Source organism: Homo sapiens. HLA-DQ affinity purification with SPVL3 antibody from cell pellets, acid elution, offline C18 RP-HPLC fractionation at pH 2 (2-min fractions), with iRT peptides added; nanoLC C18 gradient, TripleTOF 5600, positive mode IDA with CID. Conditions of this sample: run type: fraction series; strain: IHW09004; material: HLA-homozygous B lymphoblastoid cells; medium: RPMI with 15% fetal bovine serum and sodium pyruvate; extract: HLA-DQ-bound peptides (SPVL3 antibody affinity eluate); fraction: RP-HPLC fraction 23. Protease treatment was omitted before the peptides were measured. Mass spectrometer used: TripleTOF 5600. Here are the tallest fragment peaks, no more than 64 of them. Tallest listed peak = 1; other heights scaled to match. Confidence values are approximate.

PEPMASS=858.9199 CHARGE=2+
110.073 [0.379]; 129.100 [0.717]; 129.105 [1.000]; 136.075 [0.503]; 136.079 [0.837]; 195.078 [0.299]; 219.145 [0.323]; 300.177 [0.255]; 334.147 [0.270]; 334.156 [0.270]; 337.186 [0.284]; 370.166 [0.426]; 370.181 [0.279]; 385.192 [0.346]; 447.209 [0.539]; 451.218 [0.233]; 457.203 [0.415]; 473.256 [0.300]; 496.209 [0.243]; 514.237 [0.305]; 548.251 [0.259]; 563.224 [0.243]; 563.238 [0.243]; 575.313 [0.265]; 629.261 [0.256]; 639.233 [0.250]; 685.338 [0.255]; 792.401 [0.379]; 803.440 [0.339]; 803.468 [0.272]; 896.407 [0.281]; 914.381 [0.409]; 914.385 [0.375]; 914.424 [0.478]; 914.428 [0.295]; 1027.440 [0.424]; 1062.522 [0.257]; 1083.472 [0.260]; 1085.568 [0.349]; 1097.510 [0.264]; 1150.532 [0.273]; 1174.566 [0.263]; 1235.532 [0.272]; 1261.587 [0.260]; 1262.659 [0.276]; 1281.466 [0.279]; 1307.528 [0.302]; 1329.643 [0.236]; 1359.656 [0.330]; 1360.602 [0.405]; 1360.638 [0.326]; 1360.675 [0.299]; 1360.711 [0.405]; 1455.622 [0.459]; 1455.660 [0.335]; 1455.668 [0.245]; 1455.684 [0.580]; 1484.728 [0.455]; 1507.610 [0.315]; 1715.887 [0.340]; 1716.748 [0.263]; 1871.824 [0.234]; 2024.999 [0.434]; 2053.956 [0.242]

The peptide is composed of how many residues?
15 residues.

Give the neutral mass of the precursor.
1715.825 Da, which is the difference m/z − 1.00728 multiplied by 2.

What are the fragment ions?
b13 1484.728
y3 370.166
y4 457.203
y12 1360.602
b14^2+ 792.401
immonium H 110.073
y8 914.385
b7 803.440
y5 514.237
y8-18 896.407
int(GEF) 334.147
y10 1174.566
y6 629.261
y5-18 496.209
b12-18 1329.643

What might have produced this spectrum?
DLKGEFIWVDGSHVD (prob. 0.99)

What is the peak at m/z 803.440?
The peak at m/z 803.440 comes from b7, that is, the first 7 residues (DLKGEFI), charge 1+.

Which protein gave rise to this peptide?
Low affinity immunoglobulin epsilon Fc receptor (FCER2, P06734), residues 227 to 241.

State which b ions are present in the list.
b7, b13 and b14.